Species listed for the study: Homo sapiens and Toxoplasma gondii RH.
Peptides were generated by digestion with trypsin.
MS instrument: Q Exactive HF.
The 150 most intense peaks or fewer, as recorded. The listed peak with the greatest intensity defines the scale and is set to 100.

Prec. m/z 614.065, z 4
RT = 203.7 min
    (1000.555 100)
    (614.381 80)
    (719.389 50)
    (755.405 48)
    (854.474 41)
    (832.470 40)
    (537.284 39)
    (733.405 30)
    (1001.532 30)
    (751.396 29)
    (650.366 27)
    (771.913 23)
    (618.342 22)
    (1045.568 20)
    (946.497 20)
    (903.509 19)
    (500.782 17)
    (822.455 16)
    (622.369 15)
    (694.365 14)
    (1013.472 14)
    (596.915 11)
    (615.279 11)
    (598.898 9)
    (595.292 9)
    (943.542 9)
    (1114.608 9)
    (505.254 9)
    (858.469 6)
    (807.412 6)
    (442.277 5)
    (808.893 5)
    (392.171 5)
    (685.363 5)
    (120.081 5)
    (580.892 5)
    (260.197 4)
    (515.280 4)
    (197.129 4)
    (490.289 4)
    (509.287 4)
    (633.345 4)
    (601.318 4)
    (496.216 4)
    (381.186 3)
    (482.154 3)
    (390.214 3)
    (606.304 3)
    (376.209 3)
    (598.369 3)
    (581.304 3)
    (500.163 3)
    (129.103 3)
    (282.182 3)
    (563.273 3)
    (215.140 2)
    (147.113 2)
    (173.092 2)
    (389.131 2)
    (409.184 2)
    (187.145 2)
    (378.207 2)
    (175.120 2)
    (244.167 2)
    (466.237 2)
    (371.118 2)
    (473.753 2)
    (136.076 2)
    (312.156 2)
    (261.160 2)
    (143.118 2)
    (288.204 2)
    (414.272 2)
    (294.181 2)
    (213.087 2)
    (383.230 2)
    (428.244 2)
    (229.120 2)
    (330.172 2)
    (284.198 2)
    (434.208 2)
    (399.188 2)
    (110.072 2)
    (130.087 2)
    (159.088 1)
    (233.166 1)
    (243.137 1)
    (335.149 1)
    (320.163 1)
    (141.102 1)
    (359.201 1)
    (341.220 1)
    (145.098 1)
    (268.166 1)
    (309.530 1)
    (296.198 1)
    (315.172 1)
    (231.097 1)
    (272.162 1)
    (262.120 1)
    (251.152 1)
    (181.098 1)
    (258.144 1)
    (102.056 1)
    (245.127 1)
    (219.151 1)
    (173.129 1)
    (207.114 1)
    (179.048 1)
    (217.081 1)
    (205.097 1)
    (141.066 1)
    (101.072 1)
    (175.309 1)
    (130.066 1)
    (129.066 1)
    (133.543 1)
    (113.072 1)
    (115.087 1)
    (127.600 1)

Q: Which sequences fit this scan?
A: KGFGFITAEDGTDLFVHQTEIK 99%

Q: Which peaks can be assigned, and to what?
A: 101.072 imm(Q), 102.056 imm(E), 110.072 imm(H), 120.081 imm(F), 129.103 y1-H2O, 130.087 y1-NH3, 147.113 y1, 260.197 y2, 262.120 internal GFG, 376.209 b7^2, 378.207 y6^2, 389.131 internal DGTD, 390.214 b4, 490.289 y4, 496.216 internal HQTE, 509.287 a5, 537.284 b5, 601.318 y5-NH3, 618.342 y5, 622.369 a6, 633.345 b6-NH3, 650.366 b6, 685.363 y12-H2O^2, 694.365 y12^2, 733.405 b7-H2O, 755.405 y6, 822.455 b8, 854.474 y7, 1001.532 y8
Probable second peptide in the scan: LLPAITILGC[Carbamidomethyl]R (2+, m/z 613.87): 175.120 y1, 335.149 y2, 392.171 y3, 505.254 y4, 719.389 y6, 832.470 y7, 903.509 y8, 1000.555 y9